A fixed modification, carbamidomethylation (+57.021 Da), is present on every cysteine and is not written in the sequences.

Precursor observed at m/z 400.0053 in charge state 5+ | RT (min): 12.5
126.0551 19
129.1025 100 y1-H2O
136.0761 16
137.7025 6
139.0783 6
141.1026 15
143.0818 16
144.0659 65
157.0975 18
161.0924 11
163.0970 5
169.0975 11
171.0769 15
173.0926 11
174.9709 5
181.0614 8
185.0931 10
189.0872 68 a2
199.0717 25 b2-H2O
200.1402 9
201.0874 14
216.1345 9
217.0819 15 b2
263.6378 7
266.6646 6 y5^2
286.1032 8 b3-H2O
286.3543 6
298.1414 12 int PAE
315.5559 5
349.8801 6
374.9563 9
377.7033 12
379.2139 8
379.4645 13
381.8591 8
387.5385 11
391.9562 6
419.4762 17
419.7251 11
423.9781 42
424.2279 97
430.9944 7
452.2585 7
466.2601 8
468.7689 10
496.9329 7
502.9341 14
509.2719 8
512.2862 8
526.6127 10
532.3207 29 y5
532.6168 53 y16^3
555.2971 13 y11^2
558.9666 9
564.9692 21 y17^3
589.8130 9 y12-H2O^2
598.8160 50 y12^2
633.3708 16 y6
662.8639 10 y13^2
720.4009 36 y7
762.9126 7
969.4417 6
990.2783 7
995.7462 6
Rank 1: DTSPAEAKSSSSKSTGATRK
Confidence in the match: confident, 99%
Matched intensity: 42%
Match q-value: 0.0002
From protein: Uncharacterized protein LOC113498036 isoform X1 (LOC113498036, A0A7E5VZE1)
Location: 55-74
Protein's organism: Trichoplusia ni
Observed mass: 1994.990 Da
Order not shown by the fragments: D1-T2, A5-A7, S10-K13, G16-K20

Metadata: Biological source: Trichoplusia ni. Experimental condition: strain: High Five cells; material: purified recombinant human UBR4/KCMF1/CALM1 complex with copurified insect proteins; extract: HisTrap affinity and size-exclusion purification. Enzymatic digestion was performed using Asp-N. Run on Orbitrap Exploris 480, fragmented with HCD.